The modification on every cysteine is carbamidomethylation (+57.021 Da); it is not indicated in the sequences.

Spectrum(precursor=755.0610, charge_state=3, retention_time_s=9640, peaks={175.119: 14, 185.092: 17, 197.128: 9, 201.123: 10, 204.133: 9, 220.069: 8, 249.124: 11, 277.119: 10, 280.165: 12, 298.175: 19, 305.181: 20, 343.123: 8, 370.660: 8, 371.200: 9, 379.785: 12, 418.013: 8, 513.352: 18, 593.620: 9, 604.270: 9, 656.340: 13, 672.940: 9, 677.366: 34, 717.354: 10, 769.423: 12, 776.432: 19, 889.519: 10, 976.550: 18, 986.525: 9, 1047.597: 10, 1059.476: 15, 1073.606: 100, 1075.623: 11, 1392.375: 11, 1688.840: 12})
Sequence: FEQQALTGDSLPSLVCVITGK (99%)
Mods: only the fixed ones; Chemical formula: C99H163N25O33S; Monoisotopic mass: 2262.1566 Da; Error: +2.0 ppm; Intensity explained: 65%; Protein's organism: Mus musculus; Residues the ladder does not order: F1-E2, Q3-A5, T7-L11, C16-I18, G20-K21
Peak identities: 1073.61: y10, 677.37: y6, 305.18: y3, 298.18: int. SLP, 776.43: y7, 976.55: y9, 185.09: int. PS, 1059.48: b10-H2O, 656.34: int. PSLVCV, 280.17: int. SLP-H2O, 249.12: a2, 201.12: y4-NH3++, 889.52: y8, 277.12: b2, 717.35: b6, 204.13: y2, 604.27: b5

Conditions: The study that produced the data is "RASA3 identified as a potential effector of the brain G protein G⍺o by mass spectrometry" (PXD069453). The sample derives from Mus musculus. Sample conditions: material: whole brain lysate immunoprecipitate; treatment: anti-Gαo IP, GTPγS; dose: 100 µM nucleotide; extract: gel plug in-gel tryptic digest. Enzyme: trypsin. MS instrument: Q Exactive Plus | fragmentation: HCD.